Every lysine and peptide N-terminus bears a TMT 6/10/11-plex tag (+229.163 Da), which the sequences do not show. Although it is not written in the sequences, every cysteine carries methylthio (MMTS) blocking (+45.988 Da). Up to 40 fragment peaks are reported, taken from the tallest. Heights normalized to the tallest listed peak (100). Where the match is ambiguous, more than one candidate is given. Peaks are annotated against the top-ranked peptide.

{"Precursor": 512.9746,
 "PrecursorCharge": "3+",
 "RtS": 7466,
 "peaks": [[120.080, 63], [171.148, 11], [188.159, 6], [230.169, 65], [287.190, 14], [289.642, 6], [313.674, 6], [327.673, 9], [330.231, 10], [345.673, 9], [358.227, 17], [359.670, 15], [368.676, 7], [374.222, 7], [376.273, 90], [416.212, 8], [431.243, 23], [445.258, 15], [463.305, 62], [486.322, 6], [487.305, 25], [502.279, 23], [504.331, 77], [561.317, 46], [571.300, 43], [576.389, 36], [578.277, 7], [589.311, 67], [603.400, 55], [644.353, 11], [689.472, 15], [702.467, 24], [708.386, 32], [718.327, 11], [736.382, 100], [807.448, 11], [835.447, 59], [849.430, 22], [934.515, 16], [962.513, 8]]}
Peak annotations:
  120.080 immonium F
  230.169 intact tag
  287.190 b_1
  330.231 a_2
  358.227 b_2
  376.273 y_1
  445.258 b_3
  486.322 y_2-H2O
  487.305 y_2-NH3
  502.279 b_4
  504.331 y_2
  561.317 a_5
  571.300 b_5-H2O
  589.311 b_5
  603.400 y_3
  702.467 y_4
  708.386 a_6
  736.382 b_6
  807.448 a_7
  835.447 b_7
  934.515 b_8
Possible identities: {"GASGSFVVVQK": "99%"}
Elemental formula: C64[13C]8H119N15[15N]2O19
Bond coverage: 10 of 10
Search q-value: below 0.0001
Measured neutral mass: 1535.902 Da

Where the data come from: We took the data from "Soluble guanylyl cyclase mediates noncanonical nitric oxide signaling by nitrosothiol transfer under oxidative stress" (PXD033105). Species in the dataset: Mus musculus and Rattus norvegicus. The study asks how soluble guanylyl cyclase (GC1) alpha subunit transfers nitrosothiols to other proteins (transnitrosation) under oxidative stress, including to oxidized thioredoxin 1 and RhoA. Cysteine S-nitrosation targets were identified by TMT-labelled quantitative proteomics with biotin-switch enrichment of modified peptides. Protease used: trypsin. The mass spectrometer used for acquisition was Q Exactive HF.